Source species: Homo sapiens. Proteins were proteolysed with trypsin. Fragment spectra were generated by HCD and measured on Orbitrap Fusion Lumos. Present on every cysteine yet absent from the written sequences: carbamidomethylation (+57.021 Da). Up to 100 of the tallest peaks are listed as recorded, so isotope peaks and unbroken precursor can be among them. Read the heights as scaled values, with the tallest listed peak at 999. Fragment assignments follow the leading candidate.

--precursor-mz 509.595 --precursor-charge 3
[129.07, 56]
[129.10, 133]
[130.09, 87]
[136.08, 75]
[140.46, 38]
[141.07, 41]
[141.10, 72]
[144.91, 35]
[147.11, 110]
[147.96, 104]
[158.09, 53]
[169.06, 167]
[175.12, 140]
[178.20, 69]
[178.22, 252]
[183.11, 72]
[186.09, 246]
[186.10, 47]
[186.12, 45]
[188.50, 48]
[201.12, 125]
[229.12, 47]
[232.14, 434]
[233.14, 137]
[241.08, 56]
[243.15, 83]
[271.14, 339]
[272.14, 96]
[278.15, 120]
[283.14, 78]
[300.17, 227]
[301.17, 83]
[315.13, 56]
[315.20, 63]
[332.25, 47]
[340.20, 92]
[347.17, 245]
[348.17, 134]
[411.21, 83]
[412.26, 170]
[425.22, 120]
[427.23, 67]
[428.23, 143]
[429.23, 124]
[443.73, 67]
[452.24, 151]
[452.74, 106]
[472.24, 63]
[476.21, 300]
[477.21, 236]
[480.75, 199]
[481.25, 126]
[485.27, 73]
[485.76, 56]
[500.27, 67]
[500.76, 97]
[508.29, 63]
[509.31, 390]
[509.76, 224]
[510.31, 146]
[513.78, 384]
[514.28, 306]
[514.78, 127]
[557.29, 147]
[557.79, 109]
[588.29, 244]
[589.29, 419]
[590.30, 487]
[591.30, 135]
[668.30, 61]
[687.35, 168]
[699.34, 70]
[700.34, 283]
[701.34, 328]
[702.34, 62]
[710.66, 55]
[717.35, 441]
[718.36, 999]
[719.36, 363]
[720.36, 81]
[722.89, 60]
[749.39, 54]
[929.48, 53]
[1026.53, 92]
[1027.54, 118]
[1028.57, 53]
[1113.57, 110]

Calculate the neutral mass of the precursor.
1525.763 Da, where the mass equals 3 times (m/z − 1.00728).

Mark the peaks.
y7^2 513.78
y7^2+i 514.28
b2 186.09
y4 588.29
y5 687.35
b2-NH3 169.06
y8^2 557.29
y1-H2O 129.10
y7^2+2i 514.78
y3 425.22
y2 278.15
y7+i 1027.54
y1 147.11
y8 1113.57
y8^2+i 557.79
y7 1026.53
y1-NH3 130.09
Y immonium 136.08
internal-SPK[GG] 427.23
b3 315.13
internal-PK[GG]VYF 749.39
y6 929.48
a2 158.09

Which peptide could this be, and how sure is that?
1) GQEVSPK[GG]VYFMK (very high, 99%)

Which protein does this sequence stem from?
Ubiquitin carboxyl-terminal hydrolase isozyme L1 (UCHL1, P09936), residues 72 to 83.

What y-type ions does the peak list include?
y1, y2, y3, y4, y5, y6, y7 and y8.

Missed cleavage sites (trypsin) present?
There are none.